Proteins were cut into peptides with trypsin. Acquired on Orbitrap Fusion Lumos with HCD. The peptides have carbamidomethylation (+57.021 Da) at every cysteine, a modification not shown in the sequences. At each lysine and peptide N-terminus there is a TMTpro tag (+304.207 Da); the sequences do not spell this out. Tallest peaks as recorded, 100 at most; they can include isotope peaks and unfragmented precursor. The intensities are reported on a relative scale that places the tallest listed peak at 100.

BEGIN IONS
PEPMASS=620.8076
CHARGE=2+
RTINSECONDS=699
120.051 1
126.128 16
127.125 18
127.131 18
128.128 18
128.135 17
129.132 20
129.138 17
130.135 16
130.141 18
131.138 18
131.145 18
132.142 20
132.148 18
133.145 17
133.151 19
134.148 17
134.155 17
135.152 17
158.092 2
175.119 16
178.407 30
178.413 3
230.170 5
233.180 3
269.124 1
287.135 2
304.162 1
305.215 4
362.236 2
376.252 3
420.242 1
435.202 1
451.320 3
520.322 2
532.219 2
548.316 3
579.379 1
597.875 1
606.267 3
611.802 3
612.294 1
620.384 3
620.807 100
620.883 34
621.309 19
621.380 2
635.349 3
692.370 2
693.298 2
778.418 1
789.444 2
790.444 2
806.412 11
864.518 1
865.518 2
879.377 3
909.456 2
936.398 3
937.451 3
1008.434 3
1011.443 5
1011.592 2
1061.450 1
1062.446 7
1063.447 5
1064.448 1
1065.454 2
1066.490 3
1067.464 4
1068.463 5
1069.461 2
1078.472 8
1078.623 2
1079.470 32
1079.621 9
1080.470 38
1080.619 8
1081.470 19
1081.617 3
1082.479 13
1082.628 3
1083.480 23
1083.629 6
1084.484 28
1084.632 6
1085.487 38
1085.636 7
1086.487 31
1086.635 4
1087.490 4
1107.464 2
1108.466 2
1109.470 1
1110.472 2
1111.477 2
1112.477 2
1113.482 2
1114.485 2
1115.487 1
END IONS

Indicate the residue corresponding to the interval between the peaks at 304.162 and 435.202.
They sit 131.040 apart, and that matches methionine (M) (residue mass 131.040).

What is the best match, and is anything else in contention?
GWSGNMER (99%)

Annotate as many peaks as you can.
175.119: y1
304.162: y2
435.202: y3
606.267: y5
693.298: y6
879.377: y7
362.236: b1
548.316: b2
635.349: b3
692.370: b4
806.412: b5
937.451: b6
1066.490: b7
158.092: y1-NH3
287.135: y2-NH3
532.219: y4-NH3
520.322: a2
778.418: a5
909.456: a6
611.802: p-H2O 2+
612.294: p-NH3 2+
620.807: p 2+
305.215: tag ion
126.128: reporter
127.125: reporter
127.131: reporter
128.128: reporter
128.135: reporter
129.132: reporter
129.138: reporter
130.135: reporter
130.141: reporter
131.138: reporter
131.145: reporter
132.142: reporter
132.148: reporter
133.145: reporter
133.151: reporter
134.148: reporter
134.155: reporter
135.152: reporter
621.309: p 2+ isotope